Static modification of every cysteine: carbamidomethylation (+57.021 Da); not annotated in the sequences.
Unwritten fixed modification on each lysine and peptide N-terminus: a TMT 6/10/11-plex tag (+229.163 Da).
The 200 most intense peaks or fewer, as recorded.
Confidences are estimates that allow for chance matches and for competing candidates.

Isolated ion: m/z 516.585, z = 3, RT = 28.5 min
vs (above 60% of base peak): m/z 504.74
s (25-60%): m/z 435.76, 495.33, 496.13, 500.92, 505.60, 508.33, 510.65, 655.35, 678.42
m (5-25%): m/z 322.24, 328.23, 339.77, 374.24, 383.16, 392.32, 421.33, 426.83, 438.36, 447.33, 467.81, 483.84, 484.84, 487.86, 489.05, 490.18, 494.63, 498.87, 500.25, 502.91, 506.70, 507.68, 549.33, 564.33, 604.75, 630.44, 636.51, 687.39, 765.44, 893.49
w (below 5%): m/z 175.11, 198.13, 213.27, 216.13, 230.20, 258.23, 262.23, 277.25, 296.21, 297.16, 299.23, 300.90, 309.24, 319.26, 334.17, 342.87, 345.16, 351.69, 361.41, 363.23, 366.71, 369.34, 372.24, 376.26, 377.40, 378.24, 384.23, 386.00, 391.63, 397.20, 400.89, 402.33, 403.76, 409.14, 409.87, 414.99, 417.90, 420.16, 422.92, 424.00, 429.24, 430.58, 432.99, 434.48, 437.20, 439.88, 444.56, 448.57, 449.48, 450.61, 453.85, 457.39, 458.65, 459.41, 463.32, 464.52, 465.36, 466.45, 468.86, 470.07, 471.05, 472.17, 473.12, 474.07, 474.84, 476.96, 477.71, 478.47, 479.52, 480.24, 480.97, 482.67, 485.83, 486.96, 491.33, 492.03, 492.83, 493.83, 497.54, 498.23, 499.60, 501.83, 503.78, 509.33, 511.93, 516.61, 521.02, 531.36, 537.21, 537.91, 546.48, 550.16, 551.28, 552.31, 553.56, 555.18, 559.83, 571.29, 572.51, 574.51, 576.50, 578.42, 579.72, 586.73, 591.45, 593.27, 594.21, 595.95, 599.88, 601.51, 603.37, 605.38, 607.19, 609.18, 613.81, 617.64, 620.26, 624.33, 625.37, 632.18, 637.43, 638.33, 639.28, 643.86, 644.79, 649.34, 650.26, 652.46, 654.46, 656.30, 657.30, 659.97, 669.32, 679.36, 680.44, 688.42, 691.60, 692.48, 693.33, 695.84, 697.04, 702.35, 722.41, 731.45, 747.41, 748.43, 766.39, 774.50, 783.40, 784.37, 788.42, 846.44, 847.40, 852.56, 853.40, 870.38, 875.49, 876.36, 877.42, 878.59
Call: ATFESQM(ox)SVM(ox)R
Probability correct: 0.99
Formula: C61[13C]4H107N16[15N]O22S2
Calculated mass: 1546.7323 Da
Explained intensity: 37%
Bond coverage: 9 of 10
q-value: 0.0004
Protein: Phosphatidylinositol 4-kinase type 2-beta (PI4K2B, Q8TCG2)
Residues: 412-422
Taxon: Homo sapiens
Order not shown by the fragments: A1-T2
Annotated peaks: 175.11 y1 | 322.24 y2 | 328.23 y5^2+ | 339.77 b4^2+ | 374.24 a2 or b5-18^2+ | 383.16 b5^2+ or y6-18^2+ | 392.32 y6^2+ | 402.33 b2 | 421.33 y3 | 435.76 y7^2+ | 438.36 b6-18^2+ | 500.25 y8^2+ | 508.33 y4 | 509.33 y4 13C | 510.65 parent-18^3+ | 549.33 b3 | 550.16 b3 13C | 604.75 b9-18^2+ | 655.35 y5 | 656.30 y5 13C | 678.42 b4 | 679.36 b4 13C | 687.39 b10^2+ | 765.44 b5 | 766.39 b5 13C | 783.40 y6 | 784.37 y6 13C | 870.38 y7 | 893.49 b6

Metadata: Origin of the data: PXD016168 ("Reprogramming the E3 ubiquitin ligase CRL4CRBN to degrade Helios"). The material is from Homo sapiens. Conditions of this sample: run type: fraction series; strain: Jurkat; material: cells; health: T-cell acute lymphoblastic leukemia cell line; time: 4 hours; tmt channels: vehicle (DMSO) x3, ALV1 1 µM, ALV2 1 µM; fraction: 24. The proteins underwent trypsin digestion. For these measurements the instrument was Orbitrap Fusion Lumos and fragmentation was done by CID. The fragment scans are low resolution (about ±0.5 m/z).